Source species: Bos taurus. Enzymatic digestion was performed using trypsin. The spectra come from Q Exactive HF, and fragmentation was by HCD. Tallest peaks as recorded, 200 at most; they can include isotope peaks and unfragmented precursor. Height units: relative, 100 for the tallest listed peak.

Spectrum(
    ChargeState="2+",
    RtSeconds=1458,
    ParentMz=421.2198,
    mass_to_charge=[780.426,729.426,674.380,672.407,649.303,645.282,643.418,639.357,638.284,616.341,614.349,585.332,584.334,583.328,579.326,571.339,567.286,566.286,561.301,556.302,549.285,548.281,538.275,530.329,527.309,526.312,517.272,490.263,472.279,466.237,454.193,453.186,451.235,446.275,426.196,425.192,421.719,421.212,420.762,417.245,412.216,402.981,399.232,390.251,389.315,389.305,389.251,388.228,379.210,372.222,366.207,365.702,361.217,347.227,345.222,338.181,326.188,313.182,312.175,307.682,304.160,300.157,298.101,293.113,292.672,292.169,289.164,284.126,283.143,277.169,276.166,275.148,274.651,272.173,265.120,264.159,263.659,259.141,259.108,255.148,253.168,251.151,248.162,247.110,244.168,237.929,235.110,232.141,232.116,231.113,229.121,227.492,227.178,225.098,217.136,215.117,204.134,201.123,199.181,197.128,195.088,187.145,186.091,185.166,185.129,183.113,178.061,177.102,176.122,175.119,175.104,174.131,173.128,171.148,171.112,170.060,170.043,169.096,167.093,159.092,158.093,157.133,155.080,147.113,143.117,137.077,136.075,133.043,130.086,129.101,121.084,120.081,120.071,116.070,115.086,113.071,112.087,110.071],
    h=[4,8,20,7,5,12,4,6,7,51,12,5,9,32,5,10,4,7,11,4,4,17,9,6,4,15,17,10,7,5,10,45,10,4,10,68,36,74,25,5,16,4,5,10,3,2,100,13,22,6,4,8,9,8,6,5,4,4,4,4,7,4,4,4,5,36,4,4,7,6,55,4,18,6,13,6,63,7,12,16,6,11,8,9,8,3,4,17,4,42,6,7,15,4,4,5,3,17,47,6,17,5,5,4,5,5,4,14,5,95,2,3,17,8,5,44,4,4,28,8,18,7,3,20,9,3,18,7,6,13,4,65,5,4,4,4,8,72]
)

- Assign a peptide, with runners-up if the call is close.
  (-17.03)-QFGHLTR, firm

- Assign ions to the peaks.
  175.12 y1, 276.17 y2, 389.25 y3, 526.31 y4, 263.66 y4^2+, 583.33 y5, 292.17 y5^2+, 365.70 y6^2+, 259.11 b2, 453.19 b4, 158.09 y1-NH3, 259.14 y2-NH3, 372.22 y3-NH3, 255.15 y4-NH3^2+, 649.30 b6-H2O, 231.11 a2, 425.19 a4, 412.22 prec-H2O^2+, 167.09 internal GH-CO, 195.09 internal GH, 251.15 internal HL, 110.07 Imm-H, 112.09 Imm-R-NH3, 120.08 Imm-F, 121.08 Imm-F 13C, 176.12 y1 13C, 232.12 a2 13C, 264.16 y4^2+ 13C, 277.17 y2 13C, 292.67 y5^2+ 13C, 366.21 y6^2+ 13C, 390.25 y3 13C, 426.20 a4 13C, 454.19 b4 13C, 584.33 y5 13C, 585.33 y5 13C2